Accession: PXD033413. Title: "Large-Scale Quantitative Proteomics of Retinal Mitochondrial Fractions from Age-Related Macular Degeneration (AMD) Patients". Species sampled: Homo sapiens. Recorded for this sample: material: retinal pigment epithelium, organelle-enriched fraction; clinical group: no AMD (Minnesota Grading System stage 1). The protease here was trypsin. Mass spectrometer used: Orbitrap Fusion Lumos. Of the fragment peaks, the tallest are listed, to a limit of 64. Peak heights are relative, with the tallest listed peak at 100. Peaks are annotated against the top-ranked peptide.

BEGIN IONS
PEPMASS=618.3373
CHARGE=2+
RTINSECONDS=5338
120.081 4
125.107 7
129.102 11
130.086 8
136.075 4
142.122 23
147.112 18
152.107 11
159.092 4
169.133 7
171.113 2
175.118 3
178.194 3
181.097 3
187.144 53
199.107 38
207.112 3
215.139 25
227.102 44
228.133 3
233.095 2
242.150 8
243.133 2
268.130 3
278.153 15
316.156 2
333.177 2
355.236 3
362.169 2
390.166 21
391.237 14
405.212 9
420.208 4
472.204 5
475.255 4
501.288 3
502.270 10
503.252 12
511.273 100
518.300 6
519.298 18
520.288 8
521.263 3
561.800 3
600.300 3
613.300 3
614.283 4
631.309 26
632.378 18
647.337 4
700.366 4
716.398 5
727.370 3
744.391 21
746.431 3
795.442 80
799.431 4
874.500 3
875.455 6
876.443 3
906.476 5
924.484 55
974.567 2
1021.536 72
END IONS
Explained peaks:
  147.112 y1 +K
  278.153 y2 +M
  391.237 y3 +L
  519.298 y4 +Q
  632.378 y5 +L
  795.442 y6 +Y
  924.484 y7 +E
  1021.536 y8 +P
  511.273 y8^2+
  561.800 y9^2+ +T
  215.139 b2 +LT
  129.102 y1-H2O
  130.086 y1-NH3
  501.288 y4-H2O
  502.270 y4-NH3
  906.476 y7-H2O
  187.144 a2
  171.113 TP-CO internal
  181.097 TP-H2O internal
  199.107 TP internal
  227.102 PE internal
  242.150 LQ internal
  355.236 LQL internal
  390.166 PEY internal
  405.212 YLQ internal
  503.252 PEYL internal
  518.300 YLQL internal
  631.309 PEYLQ internal
  744.391 PEYLQL internal
  136.075 imm Y
First choice: LTPEYLQLMK
How sure: confident, 99%
Calculated mass: 1234.6631 Da
Error: -2.5 ppm
Bonds covered: 9 of 9
Precursor neutral mass: 1234.660 Da
Order not shown by the fragments: none